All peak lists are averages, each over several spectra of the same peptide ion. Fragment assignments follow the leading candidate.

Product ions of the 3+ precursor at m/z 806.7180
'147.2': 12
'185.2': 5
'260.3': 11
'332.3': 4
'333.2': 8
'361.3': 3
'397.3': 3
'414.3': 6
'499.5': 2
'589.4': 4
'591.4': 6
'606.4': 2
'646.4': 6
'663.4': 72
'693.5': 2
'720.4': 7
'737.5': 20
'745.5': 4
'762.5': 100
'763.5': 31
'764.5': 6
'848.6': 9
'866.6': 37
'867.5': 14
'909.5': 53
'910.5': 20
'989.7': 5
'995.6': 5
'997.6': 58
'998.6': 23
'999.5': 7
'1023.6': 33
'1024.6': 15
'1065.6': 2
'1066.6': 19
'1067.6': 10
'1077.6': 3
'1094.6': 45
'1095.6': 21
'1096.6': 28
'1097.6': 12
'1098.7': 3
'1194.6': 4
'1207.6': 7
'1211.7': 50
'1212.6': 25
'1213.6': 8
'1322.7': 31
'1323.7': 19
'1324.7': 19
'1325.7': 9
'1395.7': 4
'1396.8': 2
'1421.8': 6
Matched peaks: 147.2 (y1), 260.3 (y2), 737.5 (y6), 866.6 (y7), 997.6 (y8), 1096.6 (y9), 1211.7 (y10), 1395.7 (y12), 663.4 (b5), 332.3 (b5(2+)), 762.5 (b6), 909.5 (b7), 1023.6 (b8), 1094.6 (b9), 1207.6 (b10), 1322.7 (b11), 1421.8 (b12), 720.4 (y6-NH3), 848.6 (y7-H2O), 1194.6 (y10-NH3), 646.4 (b5-NH3), 745.5 (b6-NH3), 1077.6 (b9-NH3), 995.6 (a8), 1066.6 (a9), 763.5 (b6 M+1), 867.5 (y7 M+1), 910.5 (b7 M+1), 998.6 (y8 M+1), 1024.6 (b8 M+1), 1095.6 (b9 M+1), 1097.6 (y9 M+1), 1212.6 (y10 M+1), 1323.7 (b11 M+1), 1396.8 (y12 M+1)
Potential peptides:
1. RNNYDVFNALDVMENESFLK (prob. 99%)
Modifications: none | Elemental formula: C106H160N28O35S

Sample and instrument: Sample species: Zea mays. Fragmentation | HCD. Fragment m/z values are accurate only to about 0.5.